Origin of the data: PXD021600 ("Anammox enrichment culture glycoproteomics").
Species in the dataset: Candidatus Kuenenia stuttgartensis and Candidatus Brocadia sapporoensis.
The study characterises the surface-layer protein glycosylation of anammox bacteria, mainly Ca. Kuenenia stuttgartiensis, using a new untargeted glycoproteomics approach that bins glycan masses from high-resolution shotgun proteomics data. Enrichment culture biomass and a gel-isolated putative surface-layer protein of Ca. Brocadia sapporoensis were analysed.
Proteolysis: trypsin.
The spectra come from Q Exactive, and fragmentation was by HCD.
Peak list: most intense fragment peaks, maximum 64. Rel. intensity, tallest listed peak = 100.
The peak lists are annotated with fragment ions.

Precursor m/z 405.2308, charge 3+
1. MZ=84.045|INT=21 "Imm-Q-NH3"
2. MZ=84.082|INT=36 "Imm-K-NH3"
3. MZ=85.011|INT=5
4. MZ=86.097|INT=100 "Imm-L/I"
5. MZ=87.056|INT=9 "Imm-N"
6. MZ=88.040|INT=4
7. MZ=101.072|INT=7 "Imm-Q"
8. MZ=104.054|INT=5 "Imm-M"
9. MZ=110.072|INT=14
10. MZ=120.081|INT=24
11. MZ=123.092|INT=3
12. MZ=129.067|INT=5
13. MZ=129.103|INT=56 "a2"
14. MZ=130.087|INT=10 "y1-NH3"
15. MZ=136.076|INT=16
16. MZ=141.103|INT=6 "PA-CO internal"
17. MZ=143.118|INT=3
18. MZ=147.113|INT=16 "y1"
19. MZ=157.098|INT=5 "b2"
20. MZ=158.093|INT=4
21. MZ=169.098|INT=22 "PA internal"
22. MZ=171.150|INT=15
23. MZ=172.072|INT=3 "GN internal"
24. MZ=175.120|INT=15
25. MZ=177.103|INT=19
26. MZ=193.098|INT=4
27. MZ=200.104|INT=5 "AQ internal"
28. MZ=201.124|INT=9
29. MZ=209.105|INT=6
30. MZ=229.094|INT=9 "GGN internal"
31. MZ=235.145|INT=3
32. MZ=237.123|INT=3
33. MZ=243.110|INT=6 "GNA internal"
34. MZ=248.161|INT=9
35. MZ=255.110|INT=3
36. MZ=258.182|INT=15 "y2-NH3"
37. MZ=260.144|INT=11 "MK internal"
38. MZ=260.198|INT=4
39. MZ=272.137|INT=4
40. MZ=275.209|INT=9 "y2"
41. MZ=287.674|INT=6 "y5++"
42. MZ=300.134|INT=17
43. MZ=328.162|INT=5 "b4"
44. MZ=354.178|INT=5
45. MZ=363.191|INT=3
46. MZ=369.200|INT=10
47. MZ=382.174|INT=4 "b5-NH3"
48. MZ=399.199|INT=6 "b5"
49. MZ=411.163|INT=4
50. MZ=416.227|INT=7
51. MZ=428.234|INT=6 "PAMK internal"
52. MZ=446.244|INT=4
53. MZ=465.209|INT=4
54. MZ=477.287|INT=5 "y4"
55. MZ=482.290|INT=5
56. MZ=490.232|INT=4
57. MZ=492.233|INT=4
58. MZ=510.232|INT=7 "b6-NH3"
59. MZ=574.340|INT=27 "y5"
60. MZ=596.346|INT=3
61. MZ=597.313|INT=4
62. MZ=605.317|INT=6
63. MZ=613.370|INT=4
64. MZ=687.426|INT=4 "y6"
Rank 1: VGGNAQIPAMKK (confident)
Elemental formula: C52H92N16O15S | Monoisotopic mass: 1212.6649 Da | Cleavages seen: 8 of 11 | Neutral mass: 1212.671 Da